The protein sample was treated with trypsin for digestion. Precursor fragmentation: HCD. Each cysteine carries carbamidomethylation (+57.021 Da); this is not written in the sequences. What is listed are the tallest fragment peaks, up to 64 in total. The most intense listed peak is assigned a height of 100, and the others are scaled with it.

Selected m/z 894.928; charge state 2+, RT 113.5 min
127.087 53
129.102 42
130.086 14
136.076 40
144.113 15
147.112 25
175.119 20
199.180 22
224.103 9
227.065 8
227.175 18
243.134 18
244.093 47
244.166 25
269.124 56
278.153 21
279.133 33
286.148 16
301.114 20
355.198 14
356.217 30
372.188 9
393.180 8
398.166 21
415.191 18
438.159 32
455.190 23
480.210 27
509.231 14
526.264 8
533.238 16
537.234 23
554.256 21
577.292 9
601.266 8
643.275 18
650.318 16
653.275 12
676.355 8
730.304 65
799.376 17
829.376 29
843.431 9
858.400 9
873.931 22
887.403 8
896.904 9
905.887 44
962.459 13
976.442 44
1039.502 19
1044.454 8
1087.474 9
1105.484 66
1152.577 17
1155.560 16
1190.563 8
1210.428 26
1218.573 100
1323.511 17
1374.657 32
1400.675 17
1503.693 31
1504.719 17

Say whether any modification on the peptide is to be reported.
Yes. Present: carbamylation on the N-terminus.

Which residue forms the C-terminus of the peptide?
Lysine, K.

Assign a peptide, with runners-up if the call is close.
[Carbamyl]-KNEGVIEFVSYSDMK
Match probability: 0.90
Competing matches: K[Carbamyl]NEGVIEFVSYSDMK (0.05)

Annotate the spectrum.
1218.573 y10, 1105.484 y9, 730.304 y6, 269.124 b2-NH3, 244.093 internal-NE, 976.442 y8, 129.102 y1-H2O, 136.076 immonium Y, 1374.657 y12, 1503.693 y13, 829.376 y7, 480.210 y4, 147.112 y1, 455.190 b4-NH3, 554.256 b5-NH3, 278.153 y2, 398.166 b3-NH3, 301.114 internal-NEG, 415.191 b3, 643.275 y5, 243.134 internal-IE, 286.148 b2, 650.318 y11-H2O²⁺, 144.113 a1, 130.086 y1-NH3, 1087.474 y9-H2O, 601.266 y10-NH3²⁺, 393.180 y3

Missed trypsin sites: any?
Cleavage was missed after K1, for a total of 1.

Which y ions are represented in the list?
y1, y2, y3, y4, y5, y6, y7, y8, y9, y10, y12 and y13.